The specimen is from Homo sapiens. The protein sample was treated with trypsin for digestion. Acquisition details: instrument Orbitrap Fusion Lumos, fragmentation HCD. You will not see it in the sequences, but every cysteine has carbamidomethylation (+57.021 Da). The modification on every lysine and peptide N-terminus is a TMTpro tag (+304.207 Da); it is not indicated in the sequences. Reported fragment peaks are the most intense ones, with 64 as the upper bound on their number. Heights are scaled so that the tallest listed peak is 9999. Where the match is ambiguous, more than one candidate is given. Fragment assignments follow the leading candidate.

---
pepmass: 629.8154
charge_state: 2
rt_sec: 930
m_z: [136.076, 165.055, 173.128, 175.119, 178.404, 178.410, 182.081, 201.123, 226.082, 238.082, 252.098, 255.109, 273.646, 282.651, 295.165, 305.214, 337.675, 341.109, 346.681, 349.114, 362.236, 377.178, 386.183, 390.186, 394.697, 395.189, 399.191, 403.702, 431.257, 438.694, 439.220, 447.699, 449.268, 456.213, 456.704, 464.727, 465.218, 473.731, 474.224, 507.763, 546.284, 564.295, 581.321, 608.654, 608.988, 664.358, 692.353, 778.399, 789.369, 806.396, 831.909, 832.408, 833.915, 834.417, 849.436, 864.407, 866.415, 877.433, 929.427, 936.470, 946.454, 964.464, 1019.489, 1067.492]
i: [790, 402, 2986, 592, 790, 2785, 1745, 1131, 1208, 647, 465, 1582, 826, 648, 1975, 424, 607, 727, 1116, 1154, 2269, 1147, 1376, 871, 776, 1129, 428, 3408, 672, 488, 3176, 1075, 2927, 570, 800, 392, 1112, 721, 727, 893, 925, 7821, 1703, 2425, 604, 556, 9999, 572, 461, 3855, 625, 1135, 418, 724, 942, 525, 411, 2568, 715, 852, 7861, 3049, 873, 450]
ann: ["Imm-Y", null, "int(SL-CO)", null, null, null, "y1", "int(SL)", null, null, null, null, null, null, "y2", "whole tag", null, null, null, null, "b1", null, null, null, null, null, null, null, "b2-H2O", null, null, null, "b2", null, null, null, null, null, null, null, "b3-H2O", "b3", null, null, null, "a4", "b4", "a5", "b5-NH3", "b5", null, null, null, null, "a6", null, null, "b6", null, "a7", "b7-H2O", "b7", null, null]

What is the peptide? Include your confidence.
1) GSDQNASLY | 0.99

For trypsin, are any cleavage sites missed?
Missed cleavages: none.